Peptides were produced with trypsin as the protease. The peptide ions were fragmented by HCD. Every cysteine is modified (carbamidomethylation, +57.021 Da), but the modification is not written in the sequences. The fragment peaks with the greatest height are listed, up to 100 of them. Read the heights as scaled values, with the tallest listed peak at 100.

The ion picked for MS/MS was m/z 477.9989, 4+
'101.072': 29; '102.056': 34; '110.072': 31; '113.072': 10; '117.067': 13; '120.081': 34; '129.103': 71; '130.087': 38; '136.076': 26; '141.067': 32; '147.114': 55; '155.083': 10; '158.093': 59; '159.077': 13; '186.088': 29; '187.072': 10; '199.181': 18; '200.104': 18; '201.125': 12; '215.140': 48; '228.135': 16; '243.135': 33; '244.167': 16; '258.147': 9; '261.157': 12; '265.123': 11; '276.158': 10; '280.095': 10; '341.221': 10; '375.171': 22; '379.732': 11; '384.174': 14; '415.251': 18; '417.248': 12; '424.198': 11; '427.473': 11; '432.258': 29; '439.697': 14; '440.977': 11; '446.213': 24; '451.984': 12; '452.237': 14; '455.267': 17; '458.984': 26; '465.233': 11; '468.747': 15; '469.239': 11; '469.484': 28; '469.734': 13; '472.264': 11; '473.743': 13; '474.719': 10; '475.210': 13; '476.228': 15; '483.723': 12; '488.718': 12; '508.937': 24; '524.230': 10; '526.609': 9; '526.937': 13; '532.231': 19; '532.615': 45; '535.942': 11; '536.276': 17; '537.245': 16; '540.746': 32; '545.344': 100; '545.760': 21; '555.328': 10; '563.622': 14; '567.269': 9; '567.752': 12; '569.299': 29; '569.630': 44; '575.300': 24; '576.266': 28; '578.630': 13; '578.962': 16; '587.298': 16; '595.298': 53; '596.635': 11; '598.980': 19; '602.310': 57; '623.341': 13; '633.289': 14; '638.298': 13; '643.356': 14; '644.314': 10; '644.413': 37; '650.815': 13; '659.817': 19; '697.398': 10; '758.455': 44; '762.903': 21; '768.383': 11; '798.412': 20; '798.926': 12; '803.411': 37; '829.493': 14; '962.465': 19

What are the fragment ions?
147.114 [y1], 276.158 [y2], 432.258 [y3], 545.344 [y4], 644.413 [y5], 758.455 [y6], 379.732 [y6(2+)], 829.493 [y7], 415.251 [y7(2+)], 762.903 [y13(2+)], 508.937 [y13(3+)], 532.615 [y14(3+)], 575.300 [y15(3+)], 598.980 [y16(3+)], 186.088 [b2], 476.228 [b9(2+)], 540.746 [b10(2+)], 576.266 [b11(2+)], 633.289 [b12(2+)], 129.103 [y1-H2O], 130.087 [y1-NH3], 258.147 [y2-H2O], 532.231 [b10-NH3(2+)], 567.752 [b11-NH3(2+)], 158.093 [a2], 473.743 [precursor-NH3(4+)], 452.237 [int(AHRS)], 101.072 [imm Q], 102.056 [imm E], 110.072 [imm H]

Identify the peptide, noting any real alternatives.
1. NAQAHRSADEANVLREK (prob. 99%)

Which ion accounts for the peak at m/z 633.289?
The annotation at m/z 633.289 is b12(2+), which stands for the first 12 residues (NAQAHRSADEAN), charge 2+.